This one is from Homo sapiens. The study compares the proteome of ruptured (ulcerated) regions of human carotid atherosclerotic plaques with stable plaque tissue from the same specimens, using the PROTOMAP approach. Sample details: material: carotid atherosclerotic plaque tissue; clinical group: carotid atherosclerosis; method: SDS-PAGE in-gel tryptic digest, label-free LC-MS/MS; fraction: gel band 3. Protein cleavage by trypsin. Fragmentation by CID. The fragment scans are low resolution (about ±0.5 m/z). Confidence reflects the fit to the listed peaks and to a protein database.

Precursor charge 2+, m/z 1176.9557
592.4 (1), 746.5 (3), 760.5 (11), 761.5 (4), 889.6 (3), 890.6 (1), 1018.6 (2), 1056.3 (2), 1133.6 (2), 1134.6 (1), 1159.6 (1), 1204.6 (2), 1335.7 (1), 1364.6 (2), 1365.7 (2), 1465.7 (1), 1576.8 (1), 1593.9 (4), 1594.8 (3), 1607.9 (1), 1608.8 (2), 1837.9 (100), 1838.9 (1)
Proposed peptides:
#1 LEC(cam)IDNDEC(cam)ADEEPAC(pam)EGGR, medium
Neutral mass: 2351.897 Da
Assignments:
592.4,y_5
760.5,y_7
761.5,y_7+i
889.6,y_8
890.6,y_8+i
1018.6,y_9
1133.6,y_10
1134.6,y_10+i
1335.7,b_11
1364.6,y_12
1365.7,y_12+i
1593.9,b_13
1594.8,b_13+i
1608.8,y_14
1837.9,y_16
1838.9,y_16+i